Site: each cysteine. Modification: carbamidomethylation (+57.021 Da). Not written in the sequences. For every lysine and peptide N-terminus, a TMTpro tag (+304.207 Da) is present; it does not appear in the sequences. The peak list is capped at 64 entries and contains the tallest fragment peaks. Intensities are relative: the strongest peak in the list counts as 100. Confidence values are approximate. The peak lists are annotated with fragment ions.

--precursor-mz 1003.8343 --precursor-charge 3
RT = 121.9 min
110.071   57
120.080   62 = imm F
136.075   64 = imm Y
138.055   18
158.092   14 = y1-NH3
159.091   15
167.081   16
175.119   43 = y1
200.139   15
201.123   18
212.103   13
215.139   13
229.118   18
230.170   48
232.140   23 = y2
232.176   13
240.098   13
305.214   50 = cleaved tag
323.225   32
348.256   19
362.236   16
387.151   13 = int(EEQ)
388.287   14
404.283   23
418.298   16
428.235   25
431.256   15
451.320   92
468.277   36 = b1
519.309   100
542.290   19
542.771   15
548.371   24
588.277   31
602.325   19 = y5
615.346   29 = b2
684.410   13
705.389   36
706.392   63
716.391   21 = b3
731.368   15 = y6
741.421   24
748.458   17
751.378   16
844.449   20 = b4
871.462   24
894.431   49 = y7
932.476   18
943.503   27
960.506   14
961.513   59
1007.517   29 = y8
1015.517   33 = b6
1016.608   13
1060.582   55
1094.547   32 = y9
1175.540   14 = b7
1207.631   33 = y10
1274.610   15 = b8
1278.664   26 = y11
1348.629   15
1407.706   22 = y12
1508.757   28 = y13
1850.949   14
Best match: YFTQGNCVNLTEALSLYEEQLGR
Chance of being right: 0.99
Precursor error: -2.1 ppm; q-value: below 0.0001; Protein match: Spermine synthase (Sms, P97355); Protein positions: 312-334; Neutral mass: 3008.481 Da

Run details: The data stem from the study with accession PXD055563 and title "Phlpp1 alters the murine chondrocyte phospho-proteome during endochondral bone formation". Organism of origin: Mus musculus. Sample details: material: chondrocytes; extract: total protein (unenriched); fraction: 06. The digesting enzyme was trypsin. The instrument was Orbitrap Fusion Lumos.